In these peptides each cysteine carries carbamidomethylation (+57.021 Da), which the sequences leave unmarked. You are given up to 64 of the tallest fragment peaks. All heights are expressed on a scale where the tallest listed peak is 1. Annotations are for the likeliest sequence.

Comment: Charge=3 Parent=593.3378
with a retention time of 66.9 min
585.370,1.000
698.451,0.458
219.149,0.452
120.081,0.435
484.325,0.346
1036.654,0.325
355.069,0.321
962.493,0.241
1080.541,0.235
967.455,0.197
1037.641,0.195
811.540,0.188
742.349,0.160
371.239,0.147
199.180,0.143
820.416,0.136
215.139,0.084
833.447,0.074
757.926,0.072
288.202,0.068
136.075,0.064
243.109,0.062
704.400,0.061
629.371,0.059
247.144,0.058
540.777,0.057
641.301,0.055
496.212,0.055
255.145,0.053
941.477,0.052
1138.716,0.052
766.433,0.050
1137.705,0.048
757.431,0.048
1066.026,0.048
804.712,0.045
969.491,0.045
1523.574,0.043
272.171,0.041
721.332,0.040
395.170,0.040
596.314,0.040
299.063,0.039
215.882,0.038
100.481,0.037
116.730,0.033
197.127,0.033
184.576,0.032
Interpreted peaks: y5 at 585.370; y6 at 698.451; a2 at 219.149; immonium F at 120.081; y4 at 484.325; y9 at 1036.654; b9 at 1080.541; b8 at 967.455; y7 at 811.540; b6 at 742.349; y3 at 371.239; internal LT at 215.139; y13-NH3^2 at 757.926; y11-NH3^2 at 629.371; b2 at 247.144; b9^2 at 540.777; b5 at 641.301; internal EQHT at 496.212; y2-NH3 at 255.145; y10+i at 1138.716; y13^2 at 766.433; y10 at 1137.705; y13-H2O^2 at 757.431; y2 at 272.171; internal EQH at 395.170; internal VP at 197.127
Rank 1: FVEQHTPQLLTLVPR
Probability: 0.99
Modified residues: none
Chemical formula: C82H132N22O22
Error: +1.6 ppm
Bonds covered: 9 of 14
Source protein: Pulmonary surfactant-associated protein B (SFTPB, P07988)
Residues: 338-352
Protein's organism: Homo sapiens
Precursor neutral mass: 1776.992 Da

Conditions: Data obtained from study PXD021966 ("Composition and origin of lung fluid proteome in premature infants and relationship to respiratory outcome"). Derived from Homo sapiens. The sample: material: tracheal aspirate; clinical group: intubated premature infant with lung injury. Enzyme: trypsin. These are HCD spectra acquired on Q Exactive.